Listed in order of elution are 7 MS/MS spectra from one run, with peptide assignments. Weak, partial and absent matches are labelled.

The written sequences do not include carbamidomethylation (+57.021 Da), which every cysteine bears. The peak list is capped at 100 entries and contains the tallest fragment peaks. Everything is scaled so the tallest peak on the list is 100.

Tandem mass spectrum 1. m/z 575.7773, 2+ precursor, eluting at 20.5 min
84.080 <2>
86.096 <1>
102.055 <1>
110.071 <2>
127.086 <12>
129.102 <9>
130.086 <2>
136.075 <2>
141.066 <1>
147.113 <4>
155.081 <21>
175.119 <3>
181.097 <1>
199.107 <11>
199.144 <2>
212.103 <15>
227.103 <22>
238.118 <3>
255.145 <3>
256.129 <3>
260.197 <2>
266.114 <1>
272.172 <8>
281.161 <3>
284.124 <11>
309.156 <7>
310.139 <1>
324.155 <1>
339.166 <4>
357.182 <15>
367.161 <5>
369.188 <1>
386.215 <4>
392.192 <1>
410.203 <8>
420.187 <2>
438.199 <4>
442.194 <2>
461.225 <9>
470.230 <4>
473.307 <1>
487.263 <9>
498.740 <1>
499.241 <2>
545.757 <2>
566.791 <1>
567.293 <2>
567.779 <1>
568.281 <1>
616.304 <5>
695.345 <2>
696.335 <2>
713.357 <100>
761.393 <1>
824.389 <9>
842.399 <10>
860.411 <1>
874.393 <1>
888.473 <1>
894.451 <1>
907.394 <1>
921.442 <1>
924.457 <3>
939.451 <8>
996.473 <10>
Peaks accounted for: 102.06 = immonium E; 127.09 = a2+; 155.08 = b2+; 175.12 = y1+; 199.11 = internal PE-CO; 212.10 = b3+; 227.10 = internal PE; 255.15 = y2-NH3+; 266.11 = internal GPE-H2O; 272.17 = y2+; 281.16 = a4+; 284.12 = internal GPE; 309.16 = b4+; 324.16 = internal PEP; 357.18 = y6++; 369.19 = y3-NH3+; 386.22 = y3+; 410.20 = a5+; 420.19 = b5-H2O+; 438.20 = b5+; 442.19 = internal PETN; 461.23 = y8-H2O++; 470.23 = y8++; 487.26 = y4+; 498.74 = y9++; 616.30 = y5+; 695.35 = y6-H2O+; 696.34 = y6-NH3+; 713.36 = y6+; 824.39 = y7-H2O+; 842.40 = y7+; 921.44 = y8-H2O+; 939.45 = y8+; 996.47 = y9+
Ranking: {"[Delta:H(2)C(2)]-AGGPEPETNPR": "90%"}
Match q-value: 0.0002
Observed mass: 1149.540 Da

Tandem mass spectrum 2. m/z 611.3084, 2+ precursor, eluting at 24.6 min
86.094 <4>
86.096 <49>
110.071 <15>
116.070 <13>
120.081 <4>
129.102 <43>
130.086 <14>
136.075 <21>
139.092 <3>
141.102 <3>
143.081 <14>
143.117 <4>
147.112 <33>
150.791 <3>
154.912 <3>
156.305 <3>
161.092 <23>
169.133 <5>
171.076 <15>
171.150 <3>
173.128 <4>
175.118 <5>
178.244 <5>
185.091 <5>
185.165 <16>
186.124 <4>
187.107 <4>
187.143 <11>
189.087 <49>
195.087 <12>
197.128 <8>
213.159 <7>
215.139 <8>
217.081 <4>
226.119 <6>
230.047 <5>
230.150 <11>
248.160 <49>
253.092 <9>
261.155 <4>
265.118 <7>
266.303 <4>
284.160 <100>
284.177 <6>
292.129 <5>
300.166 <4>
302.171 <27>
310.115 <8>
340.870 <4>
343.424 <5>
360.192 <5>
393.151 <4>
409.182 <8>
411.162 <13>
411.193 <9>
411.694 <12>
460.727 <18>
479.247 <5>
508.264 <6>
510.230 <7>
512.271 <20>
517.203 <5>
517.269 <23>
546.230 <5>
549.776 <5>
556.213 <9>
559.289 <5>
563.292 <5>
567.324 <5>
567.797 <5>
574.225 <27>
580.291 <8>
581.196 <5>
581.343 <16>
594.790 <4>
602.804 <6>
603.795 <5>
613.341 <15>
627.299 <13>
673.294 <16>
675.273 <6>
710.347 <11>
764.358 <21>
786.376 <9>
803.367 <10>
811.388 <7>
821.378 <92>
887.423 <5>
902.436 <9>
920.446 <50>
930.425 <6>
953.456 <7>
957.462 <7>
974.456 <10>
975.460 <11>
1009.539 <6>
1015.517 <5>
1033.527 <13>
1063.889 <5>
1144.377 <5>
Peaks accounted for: none
Ranking: no confident match
Observed mass: 1220.602 Da

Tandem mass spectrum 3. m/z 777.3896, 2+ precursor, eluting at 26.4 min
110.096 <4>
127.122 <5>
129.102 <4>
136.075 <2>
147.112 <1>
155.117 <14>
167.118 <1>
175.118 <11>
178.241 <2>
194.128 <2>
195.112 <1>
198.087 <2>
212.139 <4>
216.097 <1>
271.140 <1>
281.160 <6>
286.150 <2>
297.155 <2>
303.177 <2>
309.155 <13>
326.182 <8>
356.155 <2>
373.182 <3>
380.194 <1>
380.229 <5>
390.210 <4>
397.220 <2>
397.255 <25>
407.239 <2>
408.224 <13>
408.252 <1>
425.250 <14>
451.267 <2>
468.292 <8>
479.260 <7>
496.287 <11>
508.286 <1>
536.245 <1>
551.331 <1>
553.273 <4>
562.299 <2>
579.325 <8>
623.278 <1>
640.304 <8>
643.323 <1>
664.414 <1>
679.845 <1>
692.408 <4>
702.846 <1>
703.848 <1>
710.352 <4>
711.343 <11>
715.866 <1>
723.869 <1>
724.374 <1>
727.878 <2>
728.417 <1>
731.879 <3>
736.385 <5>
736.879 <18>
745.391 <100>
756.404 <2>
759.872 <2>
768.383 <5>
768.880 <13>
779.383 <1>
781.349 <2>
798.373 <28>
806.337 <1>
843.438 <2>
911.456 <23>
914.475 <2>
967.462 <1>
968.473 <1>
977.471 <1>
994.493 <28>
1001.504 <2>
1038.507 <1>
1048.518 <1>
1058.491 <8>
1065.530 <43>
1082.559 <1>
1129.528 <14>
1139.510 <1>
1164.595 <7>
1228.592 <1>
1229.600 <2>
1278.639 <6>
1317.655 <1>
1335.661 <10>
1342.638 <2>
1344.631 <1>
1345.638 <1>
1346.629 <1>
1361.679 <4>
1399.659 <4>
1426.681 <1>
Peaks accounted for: 127.12 = a1+; 136.08 = immonium Y; 155.12 = b1+; 175.12 = y1+; 194.13 = b2-H2O+; 195.11 = b2-NH3+; 198.09 = internal SQ-H2O; 212.14 = b2+; 216.10 = internal SQ; 271.14 = internal GNV; 286.15 = y2-NH3+; 303.18 = y2+; 309.16 = b3-NH3+; 326.18 = b3+; 373.18 = y3-NH3+; 390.21 = y3+; 397.26 = a4+; 407.24 = b4-H2O+; 408.22 = b4-NH3+; 425.25 = b4+; 468.29 = a5+; 479.26 = b5-NH3+; 496.29 = b5+; 536.25 = y4-NH3+; 553.27 = y4+; 579.33 = b6-CH4SO+; 623.28 = y5-NH3+; 640.30 = y5+; 643.32 = b6+; 692.41 = b7-CH4SO+; 711.34 = y6+; 745.39 = prec-CH4SO++; 756.40 = b7+; 768.38 = prec-H2O++; 768.88 = prec-NH3++; 781.35 = y7-NH3+; 798.37 = y7+; 843.44 = b8+; 911.46 = y8+; 914.48 = b9+; 994.49 = y9-CH4SO+; 1001.50 = b10+; 1058.49 = y9+; 1065.53 = y10-CH4SO+; 1129.53 = y10+; 1164.60 = y11-CH4SO+; 1228.59 = y11+; 1229.60 = y11+ 13C; 1278.64 = y12-CH4SO+; 1335.66 = y13-CH4SO+; 1342.64 = y12+; 1399.66 = y13+
Ranking: {"[Delta:H(2)C(2)]-KGNVAM[Oxidation]LSASYSQR": "90%"}
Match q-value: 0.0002
Observed mass: 1552.765 Da

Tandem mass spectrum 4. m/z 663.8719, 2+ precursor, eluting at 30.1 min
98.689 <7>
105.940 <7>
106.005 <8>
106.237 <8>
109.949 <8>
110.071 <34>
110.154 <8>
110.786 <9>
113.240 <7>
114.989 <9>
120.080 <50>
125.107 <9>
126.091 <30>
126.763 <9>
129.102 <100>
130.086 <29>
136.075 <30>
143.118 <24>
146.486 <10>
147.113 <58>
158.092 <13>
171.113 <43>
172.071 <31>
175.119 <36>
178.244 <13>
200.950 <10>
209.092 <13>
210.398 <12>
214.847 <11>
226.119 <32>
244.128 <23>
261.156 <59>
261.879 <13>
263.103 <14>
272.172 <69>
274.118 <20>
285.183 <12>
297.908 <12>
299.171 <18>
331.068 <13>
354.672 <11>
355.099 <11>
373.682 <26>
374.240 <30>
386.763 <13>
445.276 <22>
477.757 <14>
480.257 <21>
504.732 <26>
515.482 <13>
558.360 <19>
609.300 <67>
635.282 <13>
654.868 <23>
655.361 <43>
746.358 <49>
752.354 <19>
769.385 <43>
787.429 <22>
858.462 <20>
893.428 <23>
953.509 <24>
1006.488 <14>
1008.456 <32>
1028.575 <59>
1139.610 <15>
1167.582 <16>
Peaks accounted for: 129.10 = y1-H2O+; 130.09 = y1-NH3+; 143.12 = a1+; 147.11 = y1+; 171.11 = b1+; 244.13 = y2-NH3+; 261.16 = y2+; 299.17 = b2+; 374.24 = y3+; 445.28 = y4+; 558.36 = y5+; 654.87 = prec-H2O++; 655.36 = prec-NH3++; 752.35 = b7-NH3+; 769.39 = b7+; 787.43 = y7+; 858.46 = y8+; 953.51 = b9+; 1028.58 = y10+; 1139.61 = y11-NH3+
Ranking: {"[Acetyl]-KQGLANDIALNK": "85%"}
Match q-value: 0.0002
Observed mass: 1325.729 Da

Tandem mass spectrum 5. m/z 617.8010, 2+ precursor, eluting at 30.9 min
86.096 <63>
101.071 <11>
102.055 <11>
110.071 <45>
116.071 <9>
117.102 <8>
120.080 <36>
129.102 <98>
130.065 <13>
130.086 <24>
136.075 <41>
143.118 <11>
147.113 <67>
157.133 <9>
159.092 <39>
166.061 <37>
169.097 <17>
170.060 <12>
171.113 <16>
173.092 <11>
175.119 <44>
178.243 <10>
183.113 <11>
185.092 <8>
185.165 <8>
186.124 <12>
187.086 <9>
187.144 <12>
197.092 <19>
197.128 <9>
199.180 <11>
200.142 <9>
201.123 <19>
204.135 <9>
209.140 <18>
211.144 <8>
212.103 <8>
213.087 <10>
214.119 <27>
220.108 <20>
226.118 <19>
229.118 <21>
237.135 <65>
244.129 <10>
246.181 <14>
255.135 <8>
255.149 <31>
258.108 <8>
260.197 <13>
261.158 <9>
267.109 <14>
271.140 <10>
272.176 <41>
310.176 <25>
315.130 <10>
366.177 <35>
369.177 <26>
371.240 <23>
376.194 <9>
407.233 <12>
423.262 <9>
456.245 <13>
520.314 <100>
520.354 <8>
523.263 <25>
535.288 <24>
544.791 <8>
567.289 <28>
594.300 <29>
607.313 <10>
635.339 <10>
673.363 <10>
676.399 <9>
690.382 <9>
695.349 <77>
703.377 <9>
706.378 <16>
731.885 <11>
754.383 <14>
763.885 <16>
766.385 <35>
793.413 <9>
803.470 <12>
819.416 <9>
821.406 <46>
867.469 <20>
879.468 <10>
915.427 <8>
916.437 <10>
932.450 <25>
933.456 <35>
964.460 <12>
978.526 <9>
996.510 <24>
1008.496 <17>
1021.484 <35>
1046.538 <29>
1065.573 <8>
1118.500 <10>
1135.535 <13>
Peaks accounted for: 86.10 = immonium L/I; 129.10 = y1-H2O+; 130.09 = y1-NH3+; 136.08 = immonium Y; 147.11 = y1+; 186.12 = a2+; 197.09 = b2-NH3+; 214.12 = b2+; 271.14 = b3+; 310.18 = y2+; 315.13 = internal NGE[Methyl]; 423.26 = y3+; 520.31 = y4+; 635.34 = y5+; 706.38 = y6+; 821.41 = y7+; 964.46 = y8+; 1021.48 = y9+; 1118.50 = y10-NH3+; 1135.54 = y10+
Ranking: {"VNGE[Methyl]DADPLYK": "90%"}
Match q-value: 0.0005
Observed mass: 1233.587 Da

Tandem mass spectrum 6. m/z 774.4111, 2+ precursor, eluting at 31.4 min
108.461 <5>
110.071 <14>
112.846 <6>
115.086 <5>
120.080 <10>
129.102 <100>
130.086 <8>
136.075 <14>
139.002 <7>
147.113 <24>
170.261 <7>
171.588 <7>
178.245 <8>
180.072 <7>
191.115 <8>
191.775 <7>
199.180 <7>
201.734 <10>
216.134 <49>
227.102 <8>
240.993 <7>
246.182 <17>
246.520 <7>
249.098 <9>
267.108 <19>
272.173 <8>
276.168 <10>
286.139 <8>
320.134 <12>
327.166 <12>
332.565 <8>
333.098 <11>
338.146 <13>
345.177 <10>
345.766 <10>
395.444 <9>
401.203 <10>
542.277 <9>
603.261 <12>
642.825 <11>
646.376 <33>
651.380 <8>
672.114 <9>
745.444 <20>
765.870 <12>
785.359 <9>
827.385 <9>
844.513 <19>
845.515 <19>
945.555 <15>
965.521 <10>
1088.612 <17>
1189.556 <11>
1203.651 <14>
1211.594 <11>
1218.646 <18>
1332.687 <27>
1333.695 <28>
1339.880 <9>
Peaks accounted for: 129.10 = y1-H2O+; 130.09 = y1-NH3+; 147.11 = y1+; 216.13 = b2+; 246.18 = y2+; 327.17 = b3-H2O+; 345.18 = b3+; 401.20 = internal GTEL; 603.26 = b5+; 642.83 = b12-H2O++; 646.38 = y6+; 745.44 = y7+; 785.36 = b7-H2O+; 844.51 = y8+; 845.52 = y8+ 13C; 945.56 = y9+; 1088.61 = y10+; 1189.56 = b11+; 1203.65 = y11+; 1332.69 = y12+; 1333.70 = y12+ 13C
Ranking: {"SKEDE[Methyl]TVVGTELVK": "85%"}
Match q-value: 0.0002
Observed mass: 1546.808 Da

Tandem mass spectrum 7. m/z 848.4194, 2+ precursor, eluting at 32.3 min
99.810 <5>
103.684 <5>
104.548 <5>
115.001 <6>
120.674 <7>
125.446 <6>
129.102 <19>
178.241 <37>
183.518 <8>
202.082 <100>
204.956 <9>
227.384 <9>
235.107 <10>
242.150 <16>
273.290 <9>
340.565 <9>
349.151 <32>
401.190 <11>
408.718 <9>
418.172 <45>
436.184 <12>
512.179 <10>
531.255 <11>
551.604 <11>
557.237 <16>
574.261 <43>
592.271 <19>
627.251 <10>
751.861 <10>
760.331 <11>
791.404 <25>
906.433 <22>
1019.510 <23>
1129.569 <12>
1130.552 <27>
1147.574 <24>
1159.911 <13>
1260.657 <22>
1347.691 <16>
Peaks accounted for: 129.10 = y1-H2O+; 202.08 = b2+; 235.11 = internal FS; 242.15 = internal IQ; 349.15 = b3+; 418.17 = b4-H2O+; 436.18 = b4+; 531.26 = b5-H2O+; 574.26 = y4-H2O+; 592.27 = y4+; 791.40 = y6+; 906.43 = y7+; 1019.51 = y8+; 1129.57 = y9-H2O+; 1130.55 = y9-NH3+; 1147.57 = y9+; 1260.66 = y10+; 1347.69 = y11+
Ranking: {"SNFSIQLDAKW[Oxidation]NEK": "70%"}
Observed mass: 1694.824 Da

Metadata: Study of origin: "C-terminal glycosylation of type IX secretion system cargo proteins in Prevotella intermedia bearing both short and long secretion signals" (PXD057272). This one is from Prevotella intermedia ATCC 25611 = DSM 20706. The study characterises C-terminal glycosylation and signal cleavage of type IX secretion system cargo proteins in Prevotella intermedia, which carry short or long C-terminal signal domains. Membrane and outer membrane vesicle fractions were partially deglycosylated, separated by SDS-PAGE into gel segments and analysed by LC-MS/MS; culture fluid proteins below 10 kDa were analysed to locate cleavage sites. Sample conditions: strain: ATCC 25611; medium: brain-heart infusion and tryptic soy broth with hemin, vitamin K and cysteine; time: 24 h growth. Protease used: trypsin. The experiment used Orbitrap Fusion Lumos as its mass spectrometer.